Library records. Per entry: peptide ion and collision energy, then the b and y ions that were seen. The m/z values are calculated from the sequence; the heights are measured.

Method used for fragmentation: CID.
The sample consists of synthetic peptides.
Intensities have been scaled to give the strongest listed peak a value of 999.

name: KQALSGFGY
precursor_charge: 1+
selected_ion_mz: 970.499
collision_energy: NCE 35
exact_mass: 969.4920
peak_list:
  328.198: 20  # b3
  386.171: 40  # y3
  441.282: 170  # b4
  443.193: 20  # y4
  528.314: 150  # b5
  530.225: 100  # y5
  585.336: 140  # b6
  643.309: 200  # y6
  714.346: 400  # y7
  732.404: 999  # b7
  789.425: 430  # b8
  842.404: 190  # y8

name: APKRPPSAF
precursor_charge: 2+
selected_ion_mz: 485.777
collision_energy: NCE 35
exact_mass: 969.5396
peak_list:
  166.086: 50  # y1
  169.097: 30  # b2
  237.123: 20  # y2
  297.192: 20  # b3
  367.719: 210  # b7²⁺
  401.732: 380  # y7²⁺
  403.238: 210  # b8²⁺
  421.208: 10  # y4
  450.259: 999  # y8²⁺
  453.293: 180  # b4
  518.261: 280  # y5
  674.362: 190  # y6
  734.431: 30  # b7
  802.457: 200  # y7
  805.468: 60  # b8
  899.510: 20  # y8

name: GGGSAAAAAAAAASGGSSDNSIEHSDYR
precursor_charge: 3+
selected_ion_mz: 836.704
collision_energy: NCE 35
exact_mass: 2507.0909
peak_list:
  330.141: 30  # b5
  338.182: 120  # y2
  339.154: 10  # y5²⁺
  401.178: 40  # b6
  472.215: 60  # b7
  540.241: 20  # y4
  543.252: 90  # b8
  560.755: 40  # y9²⁺
  614.289: 110  # b9
  618.268: 20  # y10²⁺
  661.784: 20  # y11²⁺
  677.300: 40  # y5
  685.326: 130  # b10
  705.300: 80  # y12²⁺
  733.811: 190  # y13²⁺
  756.363: 180  # b11
  762.321: 549  # y14²⁺
  806.343: 480  # y6
  827.401: 120  # b12
  841.356: 10  # y16²⁺
  876.875: 589  # y17²⁺
  898.438: 110  # b13
  912.393: 699  # y18²⁺
  919.427: 20  # y7
  947.912: 769  # y19²⁺
  983.430: 929  # y20²⁺
  984.936: 210  # b24²⁺
  985.470: 170  # b14
  1006.459: 30  # y8
  1018.949: 969  # y21²⁺
  1028.452: 10  # b25²⁺
  1042.491: 40  # b15
  1054.467: 999  # y22²⁺
  1085.965: 50  # b26²⁺
  1089.986: 749  # y23²⁺
  1099.513: 20  # b16
  1120.502: 30  # y9
  1125.505: 240  # y24²⁺
  1169.021: 20  # y25²⁺
  1186.545: 30  # b17
  1273.577: 20  # b18

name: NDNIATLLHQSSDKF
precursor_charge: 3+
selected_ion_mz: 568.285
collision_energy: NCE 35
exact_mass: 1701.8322
peak_list:
  166.086: 80  # y1
  230.077: 140  # b2
  294.181: 30  # y2
  344.120: 120  # b3
  356.169: 20  # y6²⁺
  409.208: 20  # y3
  424.698: 100  # y7²⁺
  457.204: 200  # b4
  481.241: 190  # y8²⁺
  496.240: 110  # y4
  528.241: 90  # b5
  537.783: 320  # y9²⁺
  560.791: 240  # b10²⁺
  583.272: 40  # y5
  588.306: 350  # y10²⁺
  604.307: 20  # b11²⁺
  623.825: 939  # y11²⁺
  629.289: 60  # b6
  647.823: 30  # b12²⁺
  680.367: 500  # y12²⁺
  705.336: 50  # b13²⁺
  711.331: 100  # y6
  737.388: 949  # y13²⁺
  742.373: 40  # b7
  769.384: 999  # b14²⁺
  794.902: 240  # y14²⁺
  848.390: 20  # y7
  855.457: 50  # b8
  961.474: 10  # y8

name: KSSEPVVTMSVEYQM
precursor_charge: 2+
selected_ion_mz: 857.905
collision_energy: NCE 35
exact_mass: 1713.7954
peak_list:
  278.117: 49  # y2
  303.166: 24  # b3
  414.727: 49  # b8²⁺
  432.209: 97  # b4
  441.180: 97  # y3
  480.247: 73  # b9²⁺
  523.763: 49  # b10²⁺
  529.262: 49  # b5
  570.223: 122  # y4
  573.297: 122  # b11²⁺
  628.330: 146  # b6
  637.818: 122  # b12²⁺
  669.291: 97  # y5
  719.350: 171  # b13²⁺
  727.398: 487  # b7
  756.323: 219  # y6
  783.379: 999  # b14²⁺
  828.446: 268  # b8
  887.364: 73  # y7
  959.487: 244  # b9
  988.411: 244  # y8
  1046.519: 97  # b10
  1087.480: 146  # y9
  1145.587: 268  # b11
  1186.548: 49  # y10
  1274.630: 219  # b12
  1283.601: 97  # y11
  1412.644: 49  # y12
  1437.693: 146  # b13

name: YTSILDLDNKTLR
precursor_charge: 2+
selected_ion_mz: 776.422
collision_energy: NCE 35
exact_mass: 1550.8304
peak_list:
  265.118: 60  # b2
  288.203: 30  # y2
  352.150: 20  # b3
  389.251: 100  # y3
  430.253: 40  # y7²⁺
  465.234: 30  # b4
  487.767: 40  # y8²⁺
  517.346: 70  # y4
  544.309: 180  # y9²⁺
  578.318: 30  # b5
  600.851: 150  # y10²⁺
  631.389: 430  # y5
  632.825: 100  # b11²⁺
  644.367: 709  # y11²⁺
  693.345: 80  # b6
  694.891: 220  # y12²⁺
  746.416: 390  # y6
  806.429: 20  # b7
  859.500: 569  # y7
  921.456: 60  # b8
  974.527: 999  # y8
  1035.499: 10  # b9
  1087.611: 809  # y9
  1163.594: 30  # b10
  1200.695: 80  # y10
  1264.642: 20  # b11
  1287.727: 160  # y11
  1377.726: 50  # b12

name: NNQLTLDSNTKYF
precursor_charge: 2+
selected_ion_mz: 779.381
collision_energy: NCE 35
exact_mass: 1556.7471
peak_list:
  229.093: 30  # b2
  329.150: 420  # y2
  357.152: 190  # b3
  380.187: 10  # y6²⁺
  437.701: 10  # y7²⁺
  457.245: 160  # y3
  470.236: 250  # b4
  494.243: 20  # y8²⁺
  558.292: 130  # y4
  571.283: 130  # b5
  601.309: 10  # y10²⁺
  615.310: 260  # b11²⁺
  665.338: 190  # y11²⁺
  672.335: 190  # y5
  684.367: 230  # b6
  696.841: 999  # b12²⁺
  722.359: 180  # y12²⁺
  759.367: 320  # y6
  799.394: 190  # b7
  874.394: 450  # y7
  886.427: 80  # b8
  987.478: 310  # y8
  1000.469: 80  # b9
  1088.526: 559  # y9
  1101.517: 320  # b10
  1201.610: 250  # y10
  1229.612: 919  # b11
  1329.668: 120  # y11
  1392.675: 50  # b12

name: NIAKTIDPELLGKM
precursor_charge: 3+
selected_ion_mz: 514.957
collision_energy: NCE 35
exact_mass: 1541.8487
peak_list:
  228.134: 180  # b2
  264.661: 14  # b5²⁺
  281.175: 14  # y5²⁺
  299.171: 28  # b3
  335.175: 180  # y3
  378.716: 42  # b7²⁺
  394.223: 264  # y7²⁺
  427.266: 28  # b4
  448.259: 166  # y4
  451.736: 28  # y8²⁺
  491.764: 83  # b9²⁺
  548.306: 125  # b10²⁺
  561.343: 111  # y5
  604.848: 97  # b11²⁺
  622.850: 42  # y11²⁺
  633.359: 42  # b12²⁺
  641.398: 42  # b6
  658.368: 999  # y12²⁺
  690.385: 208  # y6
  697.406: 278  # b13²⁺
  714.910: 55  # y13²⁺
  756.425: 125  # b7
  787.438: 69  # y7
  982.520: 42  # b9
  1095.604: 28  # b10

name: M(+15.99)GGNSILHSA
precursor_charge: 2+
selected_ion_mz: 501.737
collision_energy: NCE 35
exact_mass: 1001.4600
peak_list:
  177.087: 87  # y2
  205.064: 145  # b2
  262.086: 72  # b3
  314.146: 333  # y3
  371.198: 43  # y7²⁺
  376.129: 261  # b4
  399.709: 58  # y8²⁺
  413.697: 232  # b8²⁺
  427.230: 507  # y4
  428.220: 72  # y9²⁺
  457.213: 999  # b9²⁺
  463.161: 145  # b5
  540.314: 232  # y5
  576.245: 72  # b6
  627.346: 333  # y6
  689.329: 72  # b7
  741.389: 203  # y7
  798.410: 174  # y8
  826.388: 159  # b8
  855.432: 87  # y9

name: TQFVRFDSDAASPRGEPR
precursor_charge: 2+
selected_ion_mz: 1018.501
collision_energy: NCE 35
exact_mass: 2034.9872
peak_list:
  458.236: 180  # y4
  528.265: 10  # y10²⁺
  571.781: 10  # y11²⁺
  584.275: 30  # b10²⁺
  629.295: 10  # y12²⁺
  632.352: 10  # b5
  702.829: 20  # y13²⁺
  711.390: 20  # y6
  779.420: 50  # b6
  780.879: 10  # y14²⁺
  798.422: 30  # y7
  818.397: 20  # b15²⁺
  830.414: 50  # y15²⁺
  869.459: 30  # y8
  882.919: 150  # b16²⁺
  894.447: 480  # b7
  903.948: 270  # y16²⁺
  931.445: 240  # b17²⁺
  940.496: 999  # y9
  981.479: 30  # b8
  1055.523: 20  # y10
  1096.506: 480  # b9
  1142.555: 250  # y11
  1167.543: 20  # b10
  1257.582: 20  # y12
  1325.612: 10  # b12
  1578.766: 30  # b14
  1635.787: 30  # b15
  1764.830: 100  # b16

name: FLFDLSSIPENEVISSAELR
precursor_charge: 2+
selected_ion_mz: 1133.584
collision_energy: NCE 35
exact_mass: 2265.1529
peak_list:
  575.315: 10  # y5
  636.339: 20  # b5
  662.347: 70  # y6
  775.431: 50  # y7
  810.403: 30  # b7
  874.499: 20  # y8
  923.487: 110  # b8
  1003.542: 20  # y9
  1117.585: 20  # y10
  1343.680: 999  # y12
  1456.764: 50  # y13
  1543.796: 30  # y14
  1630.828: 30  # y15

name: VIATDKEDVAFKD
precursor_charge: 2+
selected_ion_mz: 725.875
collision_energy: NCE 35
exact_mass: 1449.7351
peak_list:
  213.160: 30  # b2
  262.140: 150  # y2
  284.197: 40  # b3
  379.208: 40  # b7²⁺
  385.245: 20  # b4
  409.208: 170  # y3
  436.722: 20  # b8²⁺
  476.243: 30  # y8²⁺
  480.245: 200  # y4
  486.256: 10  # b9²⁺
  500.271: 70  # b5
  521.774: 40  # b10²⁺
  533.756: 40  # y9²⁺
  579.314: 330  # y5
  584.280: 190  # y10²⁺
  595.309: 50  # b11²⁺
  619.799: 999  # y11²⁺
  628.366: 80  # b6
  659.356: 500  # b12²⁺
  676.341: 240  # y12²⁺
  694.341: 240  # y6
  757.409: 90  # b7
  823.383: 120  # y7
  872.436: 400  # b8
  951.478: 200  # y8
  971.504: 290  # b9
  1042.542: 400  # b10
  1066.505: 150  # y9
  1167.553: 150  # y10
  1189.610: 789  # b11
  1238.590: 370  # y11